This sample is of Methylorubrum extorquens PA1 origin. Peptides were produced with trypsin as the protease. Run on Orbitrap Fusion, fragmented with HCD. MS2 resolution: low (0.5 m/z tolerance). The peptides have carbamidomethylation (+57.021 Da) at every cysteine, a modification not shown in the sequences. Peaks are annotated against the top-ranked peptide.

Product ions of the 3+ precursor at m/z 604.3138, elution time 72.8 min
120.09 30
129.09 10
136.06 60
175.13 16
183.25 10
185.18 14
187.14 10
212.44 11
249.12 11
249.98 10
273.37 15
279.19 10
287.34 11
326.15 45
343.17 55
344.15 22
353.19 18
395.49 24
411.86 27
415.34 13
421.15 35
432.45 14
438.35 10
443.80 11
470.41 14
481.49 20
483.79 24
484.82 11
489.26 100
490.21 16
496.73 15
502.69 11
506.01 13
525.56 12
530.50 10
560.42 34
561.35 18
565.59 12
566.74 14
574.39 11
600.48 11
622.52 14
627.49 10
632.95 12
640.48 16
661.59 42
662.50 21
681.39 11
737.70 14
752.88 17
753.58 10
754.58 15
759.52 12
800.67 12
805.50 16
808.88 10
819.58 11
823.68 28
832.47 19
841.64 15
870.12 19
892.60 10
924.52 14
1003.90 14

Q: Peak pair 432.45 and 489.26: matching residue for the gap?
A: Observed 56.81, residue mass 57.02, matched to glycine (G).

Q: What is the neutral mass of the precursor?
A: 1809.920 Da, obtained as 3 × (m/z − 1.00728).

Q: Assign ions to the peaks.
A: y1 = 175.13, y4 = 432.45, y5 = 489.26, y6 = 560.42, y7 = 661.59, b2 = 343.17, b5 = 640.48, b6 = 753.58, b7²⁺ = 421.15, b8²⁺ = 502.69, b14²⁺ = 754.58, b2-NH3 = 326.15, a1 = 129.09, F immonium = 120.09, Y immonium = 136.06, y5 M+1 = 490.21, y7 M+1 = 662.50

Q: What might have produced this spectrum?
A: RWPVTLSYFTAGAGER
Confidence in the match: 99%

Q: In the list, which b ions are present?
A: b2, b5, b6, b7, b8 and b14.

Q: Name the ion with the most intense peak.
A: The ion at m/z 489.26 is y5, corresponding to the last 5 residues (GAGER), charge 1+.

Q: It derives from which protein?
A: Cell envelope integrity EipB family protein (KEC54_26970, A0AAX3WHH1), residues 223 to 238; it is shared, with other genes numbering 2.